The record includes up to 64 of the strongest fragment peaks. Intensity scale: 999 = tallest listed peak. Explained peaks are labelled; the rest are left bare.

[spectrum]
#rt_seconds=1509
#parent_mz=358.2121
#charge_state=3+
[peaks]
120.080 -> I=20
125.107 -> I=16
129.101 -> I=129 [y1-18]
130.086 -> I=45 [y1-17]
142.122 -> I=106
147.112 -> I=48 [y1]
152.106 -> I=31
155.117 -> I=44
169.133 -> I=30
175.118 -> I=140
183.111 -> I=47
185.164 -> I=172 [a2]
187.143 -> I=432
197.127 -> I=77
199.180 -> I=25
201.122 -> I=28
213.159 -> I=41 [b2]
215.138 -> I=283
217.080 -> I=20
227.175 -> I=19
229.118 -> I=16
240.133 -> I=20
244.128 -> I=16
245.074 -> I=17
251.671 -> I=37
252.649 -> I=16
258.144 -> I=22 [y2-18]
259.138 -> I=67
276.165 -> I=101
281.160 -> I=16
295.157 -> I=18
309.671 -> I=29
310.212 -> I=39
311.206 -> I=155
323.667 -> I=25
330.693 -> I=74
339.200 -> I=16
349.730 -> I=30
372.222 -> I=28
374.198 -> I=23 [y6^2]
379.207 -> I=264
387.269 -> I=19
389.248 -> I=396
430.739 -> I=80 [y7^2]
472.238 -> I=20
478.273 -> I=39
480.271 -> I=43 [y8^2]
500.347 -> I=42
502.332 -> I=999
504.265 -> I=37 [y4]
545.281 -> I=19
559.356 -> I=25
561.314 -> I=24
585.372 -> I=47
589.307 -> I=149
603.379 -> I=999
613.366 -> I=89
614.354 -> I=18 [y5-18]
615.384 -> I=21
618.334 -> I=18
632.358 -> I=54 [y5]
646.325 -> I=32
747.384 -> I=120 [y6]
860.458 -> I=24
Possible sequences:
  LVLDKDLEK 0.90
Theoretical neutral mass: 1071.6176 Da; Precursor error: -2.9 ppm; Matched intensity: 14%; Bonds covered: 6 of 8; Protein match: Eukaryotic translation initiation factor 5 (C37C3.2, Q22918); Protein positions: 209-217

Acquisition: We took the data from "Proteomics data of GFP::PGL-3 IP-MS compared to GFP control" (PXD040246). The biological source of the sample is Caenorhabditis elegans. Sample conditions: material: embryos; treatment: heat stress (26 °C); extract: GFP-Trap immunoprecipitation. Proteins were cut into peptides with trypsin. Instrument: Orbitrap Exploris 480; fragmentation: HCD.